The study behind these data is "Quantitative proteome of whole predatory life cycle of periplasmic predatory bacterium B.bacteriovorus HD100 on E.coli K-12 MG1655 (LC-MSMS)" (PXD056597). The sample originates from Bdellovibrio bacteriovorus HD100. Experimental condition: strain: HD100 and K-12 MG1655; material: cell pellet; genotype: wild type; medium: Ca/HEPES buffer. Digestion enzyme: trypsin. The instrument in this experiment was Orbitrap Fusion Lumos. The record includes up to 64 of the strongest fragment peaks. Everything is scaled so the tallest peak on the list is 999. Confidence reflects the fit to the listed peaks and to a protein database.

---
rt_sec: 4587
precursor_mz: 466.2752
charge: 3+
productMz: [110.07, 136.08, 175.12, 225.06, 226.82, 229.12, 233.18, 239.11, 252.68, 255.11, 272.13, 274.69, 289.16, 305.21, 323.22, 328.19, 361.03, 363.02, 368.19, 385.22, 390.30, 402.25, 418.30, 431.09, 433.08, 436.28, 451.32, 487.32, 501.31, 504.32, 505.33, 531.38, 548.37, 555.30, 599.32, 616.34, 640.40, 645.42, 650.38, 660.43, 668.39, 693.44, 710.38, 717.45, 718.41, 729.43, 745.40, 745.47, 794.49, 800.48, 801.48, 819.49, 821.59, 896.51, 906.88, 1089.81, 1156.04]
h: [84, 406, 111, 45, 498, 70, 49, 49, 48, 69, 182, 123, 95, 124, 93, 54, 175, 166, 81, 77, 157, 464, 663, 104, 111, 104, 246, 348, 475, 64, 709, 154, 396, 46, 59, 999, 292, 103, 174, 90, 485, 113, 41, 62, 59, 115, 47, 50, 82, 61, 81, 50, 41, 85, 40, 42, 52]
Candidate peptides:
* [TMTpro]-ISYIDVLNR, almost certain, 99%
Modified residues: a TMTpro tag on the N-terminus
Molecular formula: C57[13C]7H106N14[15N]2O18
Calculated mass: 1395.8047 Da
Precursor mass error: -0.6 ppm
Backbone bonds with an ion: 8 of 8
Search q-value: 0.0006
From protein: Uridylate kinase (pyrH, Q6MGY5)
Position in protein: 184-192
Organism: Bdellovibrio bacteriovorus
Order not shown by the fragments: none
Explained peaks: Imm-Y at 136.08 | y1 at 175.12 | int ID at 229.12 | y2-NH3 at 272.13 | y2 at 289.16 | whole tag at 305.21 | int IDV at 328.19 | y3-NH3 at 385.22 | a1 at 390.30 | y3 at 402.25 | b1 at 418.30 | b2-H2O at 487.32 | y4 at 501.31 | b2 at 505.33 | y5-NH3 at 599.32 | y5 at 616.34 | a3 at 640.40 | b3-H2O at 650.38 | b3 at 668.39 | y6 at 729.43 | b5 at 896.51